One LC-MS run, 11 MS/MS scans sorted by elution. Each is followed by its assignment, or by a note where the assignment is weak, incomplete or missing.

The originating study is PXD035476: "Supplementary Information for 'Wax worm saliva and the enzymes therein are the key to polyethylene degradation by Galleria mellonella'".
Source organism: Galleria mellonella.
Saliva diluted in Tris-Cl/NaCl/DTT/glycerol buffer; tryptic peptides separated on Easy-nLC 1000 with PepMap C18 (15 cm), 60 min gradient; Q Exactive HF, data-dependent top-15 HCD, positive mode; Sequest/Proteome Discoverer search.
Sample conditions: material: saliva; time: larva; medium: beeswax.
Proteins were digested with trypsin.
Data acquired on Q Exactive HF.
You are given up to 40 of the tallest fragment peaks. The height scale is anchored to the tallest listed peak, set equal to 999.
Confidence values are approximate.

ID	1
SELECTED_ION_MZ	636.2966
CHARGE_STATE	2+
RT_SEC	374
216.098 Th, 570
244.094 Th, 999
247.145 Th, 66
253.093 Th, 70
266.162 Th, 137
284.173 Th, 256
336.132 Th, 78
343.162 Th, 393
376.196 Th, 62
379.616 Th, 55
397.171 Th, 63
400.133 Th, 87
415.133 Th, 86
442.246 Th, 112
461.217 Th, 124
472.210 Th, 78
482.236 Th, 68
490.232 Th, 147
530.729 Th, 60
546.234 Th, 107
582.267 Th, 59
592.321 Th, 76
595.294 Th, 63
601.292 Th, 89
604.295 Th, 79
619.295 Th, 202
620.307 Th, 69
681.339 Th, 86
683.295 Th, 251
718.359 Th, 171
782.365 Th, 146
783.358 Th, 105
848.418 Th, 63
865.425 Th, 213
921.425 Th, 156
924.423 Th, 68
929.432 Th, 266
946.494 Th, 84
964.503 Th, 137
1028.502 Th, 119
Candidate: [Carbamidomethyl]-GEVFVHM[Oxidation]DHK
Chance of being right: 70%
Alternatives: GE[Carbamidomethyl]VFVHM[Oxidation]DHK 5%
Ion assignments for the leading candidate:
- 284.173: y2
- 546.234: y4
- 683.295: y5
- 782.365: y6
- 929.432: y7
- 1028.502: y8
- 244.094: b2
- 343.162: b3
- 490.232: b4
- 266.162: y2-H2O
- 482.236: y4-CH4SO
- 619.295: y5-CH4SO
- 964.503: y8-CH4SO
- 924.423: b8-CH4SO
- 216.098: a2
- 604.295: precursor-CH4SO++
- 247.145: int(VF)
- 253.093: int(DH)
- 400.133: int(HM[Oxidation]D)

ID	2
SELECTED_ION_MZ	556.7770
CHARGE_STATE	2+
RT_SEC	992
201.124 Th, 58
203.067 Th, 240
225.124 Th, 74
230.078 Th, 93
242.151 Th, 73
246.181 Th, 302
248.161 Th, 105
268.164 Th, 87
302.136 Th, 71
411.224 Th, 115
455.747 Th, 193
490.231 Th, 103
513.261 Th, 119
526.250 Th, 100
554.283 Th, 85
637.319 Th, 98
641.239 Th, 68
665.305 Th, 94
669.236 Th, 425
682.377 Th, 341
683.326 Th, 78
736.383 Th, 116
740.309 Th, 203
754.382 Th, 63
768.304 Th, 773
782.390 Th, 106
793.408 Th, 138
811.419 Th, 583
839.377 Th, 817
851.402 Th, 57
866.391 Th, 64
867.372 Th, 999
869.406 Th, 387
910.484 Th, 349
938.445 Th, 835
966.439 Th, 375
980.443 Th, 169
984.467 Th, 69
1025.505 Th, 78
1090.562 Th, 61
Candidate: SDVESEVVVK with a sodium ion in place of a proton (+21.982 Da); the site is not settled
Chance of being right: 90%
Taxon: Galleria mellonella
Ion assignments:
- 246.181: y2
- 682.377: y6
- 811.419: y7
- 910.484: y8
- 455.747: y8++
- 1025.505: y9
- 513.261: y9++
- 203.067: b2
- 302.136: b3
- 669.236: b6
- 768.304: b7
- 867.372: b8
- 966.439: b9
- 793.408: y7-H2O
- 641.239: a6
- 740.309: a7
- 839.377: a8
- 938.445: a9

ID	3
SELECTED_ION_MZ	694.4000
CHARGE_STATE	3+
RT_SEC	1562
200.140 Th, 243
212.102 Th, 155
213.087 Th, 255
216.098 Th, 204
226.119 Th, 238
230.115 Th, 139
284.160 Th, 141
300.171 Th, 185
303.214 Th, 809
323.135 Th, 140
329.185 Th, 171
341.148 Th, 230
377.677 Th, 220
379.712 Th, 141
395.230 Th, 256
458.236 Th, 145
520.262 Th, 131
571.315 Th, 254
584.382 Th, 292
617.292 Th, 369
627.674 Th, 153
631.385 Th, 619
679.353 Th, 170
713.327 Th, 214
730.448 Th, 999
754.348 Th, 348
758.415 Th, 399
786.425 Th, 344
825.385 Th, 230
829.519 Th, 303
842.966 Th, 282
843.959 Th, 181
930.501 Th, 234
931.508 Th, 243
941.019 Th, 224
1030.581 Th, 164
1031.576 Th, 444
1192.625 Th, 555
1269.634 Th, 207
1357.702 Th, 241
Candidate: AKPVLTIQDALTAPDKDKR as its M+1 isotope
Chance of being right: 90%
Molecular formula: C91H158N26O29
Bonds covered: 7 of 18
Ion assignments:
- 303.214: y2
- 758.415: y6
- 379.712: y6++
- 930.501: y8
- 1357.702: y12
- 679.353: y12++
- 786.425: y14++
- 842.966: y15++
- 941.019: y17++
- 200.140: b2
- 931.508: y8 isotope

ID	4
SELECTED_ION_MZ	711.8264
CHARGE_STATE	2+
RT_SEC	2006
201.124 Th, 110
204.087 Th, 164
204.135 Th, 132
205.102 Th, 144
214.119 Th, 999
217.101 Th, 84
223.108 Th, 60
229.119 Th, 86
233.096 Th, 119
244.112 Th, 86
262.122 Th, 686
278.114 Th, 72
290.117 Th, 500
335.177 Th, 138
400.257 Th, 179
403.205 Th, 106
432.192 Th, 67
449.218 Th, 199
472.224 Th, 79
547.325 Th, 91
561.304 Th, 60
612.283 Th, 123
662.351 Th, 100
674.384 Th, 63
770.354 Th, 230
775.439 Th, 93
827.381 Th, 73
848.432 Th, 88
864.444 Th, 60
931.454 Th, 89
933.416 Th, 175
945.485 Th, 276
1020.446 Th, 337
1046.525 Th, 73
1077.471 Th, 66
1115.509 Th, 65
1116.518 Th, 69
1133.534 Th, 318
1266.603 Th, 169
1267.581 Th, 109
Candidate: TM[Carbamidomethyl]LSYGTYNMGK
Chance of being right: 45%
Alternatives: [Carbamidomethyl]-TMLSYGTYNMGK 30%
Ion assignments for the leading candidate:
- 204.135: y2
- 335.177: y3
- 449.218: y4
- 612.283: y5
- 770.354: y7
- 933.416: y8
- 1020.446: y9
- 1133.534: y10
- 290.117: b2
- 403.205: b3
- 432.192: y4-NH3
- 472.224: b4-H2O
- 262.122: a2
- 201.124: int(LS)
- 278.114: int(YN)

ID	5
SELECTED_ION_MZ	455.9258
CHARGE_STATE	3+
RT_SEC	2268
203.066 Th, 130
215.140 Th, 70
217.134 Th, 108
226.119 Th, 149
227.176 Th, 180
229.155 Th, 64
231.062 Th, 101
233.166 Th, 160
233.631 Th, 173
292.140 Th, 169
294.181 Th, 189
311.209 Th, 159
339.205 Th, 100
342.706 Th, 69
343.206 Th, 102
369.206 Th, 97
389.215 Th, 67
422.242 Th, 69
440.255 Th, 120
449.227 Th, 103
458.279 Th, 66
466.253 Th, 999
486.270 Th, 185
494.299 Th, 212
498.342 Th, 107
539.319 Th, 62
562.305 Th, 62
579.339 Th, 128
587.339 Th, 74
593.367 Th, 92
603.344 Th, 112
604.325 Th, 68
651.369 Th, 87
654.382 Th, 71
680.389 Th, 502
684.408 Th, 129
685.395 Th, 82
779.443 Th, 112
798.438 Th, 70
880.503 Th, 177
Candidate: FPAGITVTLPH[Carbamidomethyl]R
Chance of being right: 75%
Ion assignments:
- 369.206: y2
- 466.253: y3
- 233.631: y3++
- 579.339: y4
- 680.389: y5
- 779.443: y6
- 880.503: y7
- 486.270: b5
- 449.227: y3-NH3
- 562.305: y4-NH3
- 217.134: a2
- 458.279: a5
- 215.140: int(IT)
- 226.119: int(PAG)
- 292.140: int(PH[Carbamidomethyl])
- 339.205: int(PAGI)
- 440.255: int(PAGIT)
- 539.319: int(PAGITV)

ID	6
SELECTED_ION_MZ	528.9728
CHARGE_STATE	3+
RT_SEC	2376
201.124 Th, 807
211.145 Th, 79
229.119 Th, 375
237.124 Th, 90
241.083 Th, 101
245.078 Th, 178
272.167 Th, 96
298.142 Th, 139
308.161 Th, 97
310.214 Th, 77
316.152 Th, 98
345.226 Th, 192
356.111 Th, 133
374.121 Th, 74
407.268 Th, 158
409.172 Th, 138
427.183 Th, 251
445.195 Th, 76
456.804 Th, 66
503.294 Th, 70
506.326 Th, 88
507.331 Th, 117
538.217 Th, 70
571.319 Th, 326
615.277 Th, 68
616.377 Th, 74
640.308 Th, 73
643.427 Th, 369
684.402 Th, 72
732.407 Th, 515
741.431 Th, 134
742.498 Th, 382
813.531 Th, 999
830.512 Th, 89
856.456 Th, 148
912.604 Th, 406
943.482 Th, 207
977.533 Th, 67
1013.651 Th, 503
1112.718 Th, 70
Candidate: VEEDVTVAVLK[Carbamidomethyl]GIR
Chance of being right: 70%
Ion assignments:
- 345.226: y3
- 643.427: y5
- 742.498: y6
- 813.531: y7
- 407.268: y7++
- 912.604: y8
- 456.804: y8++
- 1013.651: y9
- 507.331: y9++
- 1112.718: y10
- 229.119: b2
- 201.124: a2
- 245.078: int(ED)
- 298.142: int(DVT-H2O)
- 316.152: int(DVT)
- 356.111: int(EED-H2O)
- 374.121: int(EED)
- 445.195: int(EDVT)

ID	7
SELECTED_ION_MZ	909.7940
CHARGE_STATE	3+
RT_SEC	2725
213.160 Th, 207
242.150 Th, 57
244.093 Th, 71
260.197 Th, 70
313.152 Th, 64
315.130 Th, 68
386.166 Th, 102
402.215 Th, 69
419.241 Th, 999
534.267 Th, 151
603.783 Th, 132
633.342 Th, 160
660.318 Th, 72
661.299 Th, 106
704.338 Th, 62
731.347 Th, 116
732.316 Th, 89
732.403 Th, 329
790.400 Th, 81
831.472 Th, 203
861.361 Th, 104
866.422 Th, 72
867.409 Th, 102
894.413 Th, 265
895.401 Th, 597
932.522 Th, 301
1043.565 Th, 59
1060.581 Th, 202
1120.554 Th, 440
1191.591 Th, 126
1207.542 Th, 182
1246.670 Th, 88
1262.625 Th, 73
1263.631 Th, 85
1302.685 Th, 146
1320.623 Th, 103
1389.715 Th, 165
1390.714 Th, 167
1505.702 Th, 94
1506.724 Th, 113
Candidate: QPEVSHAYPTGGLSGGQQTVVVDPFR as its M+1 isotope
Chance of being right: 90%
Molecular formula: C120H184N34O39
Bonds covered: 9 of 25
Taxon: Galleria mellonella
Ion assignments:
- 419.241: y3
- 534.267: y4
- 633.342: y5
- 732.403: y6
- 831.472: y7
- 932.522: y8
- 1060.581: y9
- 1302.685: y12
- 1389.715: y13
- 402.215: y3-NH3
- 1043.565: y9-NH3
- 660.318: b6-H2O
- 661.299: b6-NH3
- 731.347: b7-H2O
- 894.413: b8-H2O
- 895.401: b8-NH3
- 1207.542: b12-NH3
- 603.783: b12-H2O++
- 1320.623: b13-NH3
- 704.338: b14-NH3++
- 313.152: int(PTGG)
- 1390.714: y13 isotope

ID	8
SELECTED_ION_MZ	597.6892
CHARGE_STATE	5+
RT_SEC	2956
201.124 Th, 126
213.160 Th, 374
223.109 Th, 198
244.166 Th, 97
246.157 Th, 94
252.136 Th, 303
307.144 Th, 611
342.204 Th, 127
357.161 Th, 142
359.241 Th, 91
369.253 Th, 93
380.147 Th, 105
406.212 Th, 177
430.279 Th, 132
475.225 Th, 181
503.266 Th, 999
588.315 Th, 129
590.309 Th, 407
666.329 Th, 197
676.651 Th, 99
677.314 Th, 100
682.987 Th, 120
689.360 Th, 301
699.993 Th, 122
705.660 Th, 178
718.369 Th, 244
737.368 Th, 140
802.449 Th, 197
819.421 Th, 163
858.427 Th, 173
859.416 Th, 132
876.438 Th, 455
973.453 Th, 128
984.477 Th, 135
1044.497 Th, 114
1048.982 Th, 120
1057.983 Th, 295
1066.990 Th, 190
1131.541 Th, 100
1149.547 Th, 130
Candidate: LDIIHYNDFHDRFEETSIAYPVC[Carbamidomethyl]K as its M+2 isotope
Chance of being right: 90%
Molecular formula: C135H196N34O41S
Bonds covered: 9 of 23
Taxon: Galleria mellonella
Ion assignments:
- 307.144: y2
- 406.212: y3
- 503.266: y4
- 252.136: y4++
- 666.329: y5
- 737.368: y6
- 342.204: b3
- 984.477: b8
- 1131.541: b9
- 1066.990: b17++
- 1048.982: y17-NH3++
- 1057.983: b17-H2O++
- 201.124: a2
- 357.161: int(PVC[Carbamidomethyl])

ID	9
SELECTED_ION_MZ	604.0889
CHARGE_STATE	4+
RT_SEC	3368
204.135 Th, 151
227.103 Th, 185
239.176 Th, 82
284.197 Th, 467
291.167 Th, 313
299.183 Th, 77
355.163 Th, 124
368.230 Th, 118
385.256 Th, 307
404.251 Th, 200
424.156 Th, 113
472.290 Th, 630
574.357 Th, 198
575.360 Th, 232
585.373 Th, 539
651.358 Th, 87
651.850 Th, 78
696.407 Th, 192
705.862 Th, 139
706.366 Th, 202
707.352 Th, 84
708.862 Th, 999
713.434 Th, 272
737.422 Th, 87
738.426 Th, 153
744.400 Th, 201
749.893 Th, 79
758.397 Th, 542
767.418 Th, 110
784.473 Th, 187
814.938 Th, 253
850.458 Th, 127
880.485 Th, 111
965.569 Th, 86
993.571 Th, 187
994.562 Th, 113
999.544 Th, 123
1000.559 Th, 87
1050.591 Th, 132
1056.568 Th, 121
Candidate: AARPWQGLIGHNDVLAQLSPLR as its M+1 isotope
Chance of being right: 90%
Molecular formula: C108H174N34O29
Bonds covered: 12 of 21
Ion assignments:
- 385.256: y3
- 472.290: y4
- 585.373: y5
- 713.434: y6
- 784.473: y7
- 299.183: b3
- 880.485: b8
- 993.571: b9
- 1050.591: b10
- 651.358: b12++
- 708.862: b13++
- 758.397: b14++
- 814.938: b15++
- 850.458: b16++
- 368.230: y3-NH3
- 696.407: y6-NH3
- 749.893: b14-NH3++
- 965.569: a9
- 284.197: int(GLI)
- 424.156: int(GHND)

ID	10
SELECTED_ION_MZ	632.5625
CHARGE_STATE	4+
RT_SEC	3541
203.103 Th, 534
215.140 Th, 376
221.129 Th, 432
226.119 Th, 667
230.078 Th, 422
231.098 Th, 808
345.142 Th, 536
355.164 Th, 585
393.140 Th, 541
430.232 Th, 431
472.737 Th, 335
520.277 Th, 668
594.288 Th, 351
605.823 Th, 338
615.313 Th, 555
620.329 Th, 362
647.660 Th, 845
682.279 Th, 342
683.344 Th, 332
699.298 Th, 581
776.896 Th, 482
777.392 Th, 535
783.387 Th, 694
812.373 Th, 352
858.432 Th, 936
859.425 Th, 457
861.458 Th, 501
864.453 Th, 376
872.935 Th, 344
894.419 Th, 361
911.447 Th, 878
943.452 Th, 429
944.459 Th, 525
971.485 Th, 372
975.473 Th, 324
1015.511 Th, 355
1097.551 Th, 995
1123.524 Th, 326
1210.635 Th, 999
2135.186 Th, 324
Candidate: TENPQEIYDNILK[Carboxymethyl]QYEESKK
Chance of being right: 75%
Ion assignments:
- 620.329: y5
- 783.387: y6
- 911.447: y7
- 1097.551: y8
- 1210.635: y9
- 605.823: y9++
- 776.896: y12++
- 858.432: y13++
- 231.098: b2
- 345.142: b3
- 699.298: b6
- 812.373: b7
- 872.935: b14++
- 894.419: y7-NH3
- 682.279: b6-NH3
- 203.103: a2
- 226.119: int(PQ)
- 230.078: int(DN)
- 355.164: int(PQE)
- 393.140: int(YDN)
- 777.392: y12++ isotope

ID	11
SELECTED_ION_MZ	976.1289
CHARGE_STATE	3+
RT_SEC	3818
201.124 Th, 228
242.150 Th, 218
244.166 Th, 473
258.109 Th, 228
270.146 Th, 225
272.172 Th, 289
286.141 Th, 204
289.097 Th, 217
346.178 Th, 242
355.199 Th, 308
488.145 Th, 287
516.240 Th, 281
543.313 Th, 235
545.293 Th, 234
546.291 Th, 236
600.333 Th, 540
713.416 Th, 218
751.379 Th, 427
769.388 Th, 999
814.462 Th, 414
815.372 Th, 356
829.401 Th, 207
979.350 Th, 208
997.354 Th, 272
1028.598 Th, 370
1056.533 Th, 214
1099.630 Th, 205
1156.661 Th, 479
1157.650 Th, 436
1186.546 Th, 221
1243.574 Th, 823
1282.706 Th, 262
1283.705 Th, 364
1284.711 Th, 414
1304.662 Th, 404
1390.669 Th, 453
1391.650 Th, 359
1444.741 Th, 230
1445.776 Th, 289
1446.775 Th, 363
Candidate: QC[Carbamidomethyl]TDYEEALLQEC[Carbamidomethyl]QGATLTLGGIEPK as its M+2 isotope
Chance of being right: 80%
Alternatives: QC[Carbamidomethyl]TDYEEALLQ[Deamidated]EC[Carbamidomethyl]QGATLTLGGIEPK as its M+1 isotope 10%
Taxon: Galleria mellonella
Ion assignments for the leading candidate:
- 244.166: y2
- 543.313: y5
- 600.333: y6
- 713.416: y7
- 814.462: y8
- 1028.598: y10
- 1099.630: y11
- 1156.661: y12
- 1284.711: y13
- 1444.741: y14
- 289.097: b2
- 997.354: b8
- 355.199: y3-H2O
- 488.145: b4-NH3
- 979.350: b8-H2O